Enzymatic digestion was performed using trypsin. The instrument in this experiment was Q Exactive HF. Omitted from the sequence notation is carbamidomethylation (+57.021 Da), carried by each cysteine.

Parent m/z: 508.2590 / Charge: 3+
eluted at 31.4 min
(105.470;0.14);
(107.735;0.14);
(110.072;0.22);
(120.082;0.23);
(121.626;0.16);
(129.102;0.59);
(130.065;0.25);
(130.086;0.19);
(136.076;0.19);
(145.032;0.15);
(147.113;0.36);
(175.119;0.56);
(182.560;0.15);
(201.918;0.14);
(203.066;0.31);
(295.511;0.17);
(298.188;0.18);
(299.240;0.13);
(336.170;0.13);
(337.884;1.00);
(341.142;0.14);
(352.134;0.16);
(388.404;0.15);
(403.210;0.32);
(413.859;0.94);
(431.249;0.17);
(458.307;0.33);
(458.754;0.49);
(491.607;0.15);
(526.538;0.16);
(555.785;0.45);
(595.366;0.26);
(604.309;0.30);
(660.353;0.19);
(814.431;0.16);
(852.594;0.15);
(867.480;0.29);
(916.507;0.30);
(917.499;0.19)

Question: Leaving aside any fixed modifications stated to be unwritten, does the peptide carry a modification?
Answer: No, there is none to report.

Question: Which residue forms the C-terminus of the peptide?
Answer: Arginine [R].

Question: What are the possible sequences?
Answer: SDLPGGESNAHGLLR 99%

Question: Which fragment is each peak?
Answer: 110.07: imm(H); 175.12: y1+; 203.07: b2+; 298.19: y5++; 403.21: y12+++; 458.31: y4+; 555.79: y11++; 595.37: y5+; 604.31: y12++; 867.48: y8+